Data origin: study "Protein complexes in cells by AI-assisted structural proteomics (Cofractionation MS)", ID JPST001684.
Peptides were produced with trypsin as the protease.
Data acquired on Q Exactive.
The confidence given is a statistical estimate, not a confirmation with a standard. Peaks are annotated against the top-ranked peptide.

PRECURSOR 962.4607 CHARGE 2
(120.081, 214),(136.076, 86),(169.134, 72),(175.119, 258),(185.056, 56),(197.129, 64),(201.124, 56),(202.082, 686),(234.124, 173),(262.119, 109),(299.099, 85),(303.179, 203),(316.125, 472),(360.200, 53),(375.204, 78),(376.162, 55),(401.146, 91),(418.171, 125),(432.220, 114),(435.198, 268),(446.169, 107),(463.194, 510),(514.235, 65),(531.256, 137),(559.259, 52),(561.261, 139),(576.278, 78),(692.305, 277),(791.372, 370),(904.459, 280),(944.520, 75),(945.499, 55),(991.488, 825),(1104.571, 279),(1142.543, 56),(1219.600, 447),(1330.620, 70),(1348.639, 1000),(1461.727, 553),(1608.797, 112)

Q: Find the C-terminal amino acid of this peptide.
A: R (arginine).

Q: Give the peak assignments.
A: 120.081 imm(F); 175.119 y1; 185.056 b2-NH3; 201.124 internal IS; 202.082 b2; 234.124 internal NF-CO; 262.119 internal NF; 299.099 b3-NH3; 303.179 y2; 316.125 b3; 375.204 internal NFI; 376.162 internal NNF; 432.220 y3; 435.198 a4; 446.169 b4-NH3; 463.194 b4; 561.261 y4; 576.278 b5; 692.305 y5; 791.372 y6; 904.459 y7; 991.488 y8; 1104.571 y9; 1219.600 y10; 1330.620 y11-H2O; 1348.639 y11; 1461.727 y12; 1608.797 y13

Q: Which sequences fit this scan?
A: SNNFIEDISIVMEEQR, 99%

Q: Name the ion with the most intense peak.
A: What appears at m/z 1348.639 is y11, namely the last 11 residues (EDISIVMEEQR), charge 1+.

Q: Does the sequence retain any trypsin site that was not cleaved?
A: Missed cleavages: none.

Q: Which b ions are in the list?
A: b2, b3, b4 and b5.

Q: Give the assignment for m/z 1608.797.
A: Peak m/z 1608.797 -> y13: the last 13 residues (FIEDISIVMEEQR), charge 1+.